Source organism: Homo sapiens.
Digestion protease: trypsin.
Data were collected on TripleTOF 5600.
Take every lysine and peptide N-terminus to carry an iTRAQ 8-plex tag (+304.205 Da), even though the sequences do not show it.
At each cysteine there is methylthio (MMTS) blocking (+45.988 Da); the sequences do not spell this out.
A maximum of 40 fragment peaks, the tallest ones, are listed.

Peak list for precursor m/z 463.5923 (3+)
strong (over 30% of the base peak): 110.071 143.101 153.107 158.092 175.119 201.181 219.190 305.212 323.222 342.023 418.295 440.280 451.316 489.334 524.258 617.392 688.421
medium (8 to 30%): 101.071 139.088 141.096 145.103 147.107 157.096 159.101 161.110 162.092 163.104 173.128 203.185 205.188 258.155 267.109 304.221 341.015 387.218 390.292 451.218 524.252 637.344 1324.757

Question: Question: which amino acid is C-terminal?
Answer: Arginine, R.

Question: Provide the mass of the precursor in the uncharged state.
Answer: With 1.00728 as the proton mass, (m/z − 1.00728) × 3 = 1387.755 Da.

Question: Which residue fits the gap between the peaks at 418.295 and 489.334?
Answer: The difference is 71.039, which corresponds to alanine (A), residue mass 71.037.

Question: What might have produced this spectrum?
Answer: LAQALHEM[+15.9949]R (prob. 0.98)

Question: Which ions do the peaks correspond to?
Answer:
- 101.071: imm. Q
- 110.071: imm. H
- 158.092: y1-NH3+
- 175.119: y1+
- 258.155: y2-CH4SO+
- 305.212: whole tag
- 418.295: b1+
- 489.334: b2+
- 524.258: y4-CH4SO+
- 617.392: b3+
- 637.344: y5-CH4SO+
- 688.421: b4+

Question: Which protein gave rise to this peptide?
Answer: Lamin-B1 (LMNB1, P20700), residues 242 to 250.

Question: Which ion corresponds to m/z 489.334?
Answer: At m/z 489.334 the ion is b2+, which denotes the first 2 residues (LA), charge 1+.

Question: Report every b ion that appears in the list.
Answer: b1, b2, b3 and b4.